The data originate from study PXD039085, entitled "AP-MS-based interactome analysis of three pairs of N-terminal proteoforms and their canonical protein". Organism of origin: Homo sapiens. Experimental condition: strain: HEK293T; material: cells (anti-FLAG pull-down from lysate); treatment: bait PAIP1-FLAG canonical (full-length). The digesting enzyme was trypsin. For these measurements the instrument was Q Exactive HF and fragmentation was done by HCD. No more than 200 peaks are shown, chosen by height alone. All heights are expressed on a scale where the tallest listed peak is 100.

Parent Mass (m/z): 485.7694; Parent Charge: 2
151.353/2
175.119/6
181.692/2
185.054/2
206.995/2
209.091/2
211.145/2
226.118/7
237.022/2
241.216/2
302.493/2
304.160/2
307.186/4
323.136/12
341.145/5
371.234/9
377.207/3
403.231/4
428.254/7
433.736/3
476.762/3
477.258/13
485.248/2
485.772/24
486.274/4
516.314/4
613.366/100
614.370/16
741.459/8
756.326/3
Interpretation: DNKPLVER (high, 99%)
Monoisotopic mass: 969.5243 Da | Measured neutral mass: 969.524 Da | Order taken from the database: none
Interpreted peaks: 613.37: y5 | 485.77: parent^2 | 614.37: y5 isotope | 477.26: parent-NH3^2 | 371.23: y6^2 | 741.46: y6 | 428.25: y7^2 | 175.12: y1 | 341.15: b3-NH3 | 516.31: y4 | 403.23: y3 | 307.19: y5^2 | 486.27: parent^2 isotope | 476.76: parent-H2O^2 | 211.15: internal-PL | 304.16: y2